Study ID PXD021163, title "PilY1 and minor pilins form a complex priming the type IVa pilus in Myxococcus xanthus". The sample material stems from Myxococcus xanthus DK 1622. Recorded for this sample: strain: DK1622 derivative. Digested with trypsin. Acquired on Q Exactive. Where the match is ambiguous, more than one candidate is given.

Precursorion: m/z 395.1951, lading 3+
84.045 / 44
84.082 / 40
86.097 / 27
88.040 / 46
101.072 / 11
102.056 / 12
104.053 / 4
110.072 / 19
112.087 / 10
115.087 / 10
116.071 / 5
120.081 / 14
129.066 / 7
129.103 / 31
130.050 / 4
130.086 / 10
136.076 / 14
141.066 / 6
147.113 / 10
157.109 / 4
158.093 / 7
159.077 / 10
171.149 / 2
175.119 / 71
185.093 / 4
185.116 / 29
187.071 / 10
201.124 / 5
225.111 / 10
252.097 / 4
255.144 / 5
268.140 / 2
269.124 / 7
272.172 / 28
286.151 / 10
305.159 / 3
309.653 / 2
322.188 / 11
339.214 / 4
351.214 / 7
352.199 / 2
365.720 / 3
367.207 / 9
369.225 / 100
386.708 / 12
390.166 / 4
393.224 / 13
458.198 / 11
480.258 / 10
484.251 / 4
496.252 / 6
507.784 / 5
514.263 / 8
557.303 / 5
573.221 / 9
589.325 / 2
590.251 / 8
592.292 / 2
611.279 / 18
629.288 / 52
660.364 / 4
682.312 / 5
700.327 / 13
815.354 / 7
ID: ERVEDADPPR (99%)
Bonds covered: 7 of 9
Protein's organism: Myxococcus xanthus
Residues the ladder does not order: E1-R2, V3-E4
Assigned peaks: 175.119 y1, 272.172 y2, 369.225 y3, 185.116 y3++, 484.251 y4, 286.151 b2, 514.263 b4, 629.288 b5, 700.327 b6, 815.354 b7, 157.109 y1-H2O, 158.093 y1-NH3, 255.144 y2-NH3, 351.214 y3-H2O, 352.199 y3-NH3, 268.140 b2-H2O, 269.124 b2-NH3, 367.207 b3-H2O, 496.252 b4-H2O, 611.279 b5-H2O, 682.312 b6-H2O, 102.056 a1, 592.292 p++, 159.077 internal-DA-CO, 187.071 internal-DA, 84.045 E-H2O immonium, 88.040 D immonium, 112.087 R-NH3 immonium